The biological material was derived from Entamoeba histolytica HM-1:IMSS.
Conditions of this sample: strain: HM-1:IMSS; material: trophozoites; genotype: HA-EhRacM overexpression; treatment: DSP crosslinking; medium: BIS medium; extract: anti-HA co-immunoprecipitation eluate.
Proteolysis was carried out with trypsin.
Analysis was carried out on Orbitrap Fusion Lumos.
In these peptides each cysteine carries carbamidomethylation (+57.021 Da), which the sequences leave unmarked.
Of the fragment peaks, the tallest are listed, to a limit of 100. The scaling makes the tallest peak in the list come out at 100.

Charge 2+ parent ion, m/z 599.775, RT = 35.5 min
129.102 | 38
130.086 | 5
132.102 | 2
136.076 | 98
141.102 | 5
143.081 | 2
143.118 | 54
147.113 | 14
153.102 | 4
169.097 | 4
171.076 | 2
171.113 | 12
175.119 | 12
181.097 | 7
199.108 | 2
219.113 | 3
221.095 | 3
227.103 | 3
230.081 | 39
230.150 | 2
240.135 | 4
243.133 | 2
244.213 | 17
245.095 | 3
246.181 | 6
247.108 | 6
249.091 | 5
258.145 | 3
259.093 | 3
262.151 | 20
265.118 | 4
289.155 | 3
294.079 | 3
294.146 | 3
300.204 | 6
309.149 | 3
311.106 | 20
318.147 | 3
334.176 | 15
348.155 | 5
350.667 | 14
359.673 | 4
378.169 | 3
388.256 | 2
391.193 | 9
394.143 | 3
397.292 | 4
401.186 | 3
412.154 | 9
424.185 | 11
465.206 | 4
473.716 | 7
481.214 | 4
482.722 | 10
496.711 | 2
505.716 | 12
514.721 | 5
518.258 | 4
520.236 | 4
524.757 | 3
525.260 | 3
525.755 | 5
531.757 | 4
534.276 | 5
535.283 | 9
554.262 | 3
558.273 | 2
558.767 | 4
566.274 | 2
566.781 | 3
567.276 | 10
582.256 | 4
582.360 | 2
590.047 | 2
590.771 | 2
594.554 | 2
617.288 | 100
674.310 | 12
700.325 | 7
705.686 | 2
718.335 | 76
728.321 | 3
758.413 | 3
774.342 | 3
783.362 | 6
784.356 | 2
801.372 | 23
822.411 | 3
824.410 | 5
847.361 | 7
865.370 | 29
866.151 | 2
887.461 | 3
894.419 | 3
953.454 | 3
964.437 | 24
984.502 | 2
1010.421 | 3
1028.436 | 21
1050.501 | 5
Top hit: GIYM[+15.9949]TPEESR
P(correct): 0.99
Modified residues: oxidation on M4; Calculated mass: 1197.5336 Da; Matched intensity: 67%; Measured neutral mass: 1197.535 Da; Order not shown by the fragments: G1-I2
Fragment assignments:
* 175.119 = y1
* 262.151 = y2
* 391.193 = y3
* 520.236 = y4
* 617.288 = y5
* 309.149 = y5^2
* 718.335 = y6
* 359.673 = y6^2
* 865.370 = y7
* 1028.436 = y8
* 514.721 = y8^2
* 171.113 = b2
* 334.176 = b3
* 481.214 = b4
* 582.256 = b5
* 700.325 = y6-18
* 350.667 = y6-18^2
* 801.372 = y7-64
* 847.361 = y7-18
* 424.185 = y7-18^2
* 964.437 = y8-64
* 1010.421 = y8-18
* 482.722 = y8-64^2
* 505.716 = y8-18^2
* 153.102 = b2-18
* 518.258 = b5-64
* 143.118 = a2
* 554.262 = a5
* 590.771 = p-18^2
* 181.097 = TP-18 internal
* 199.108 = TP internal
* 221.095 = M[+15.9949]T-28 internal
* 227.103 = PE internal
* 249.091 = M[+15.9949]T internal
* 259.093 = EE internal
* 311.106 = YM[+15.9949] internal
* 394.143 = YM[+15.9949]T-18 internal
* 412.154 = YM[+15.9949]T internal
* 136.076 = Imm-Y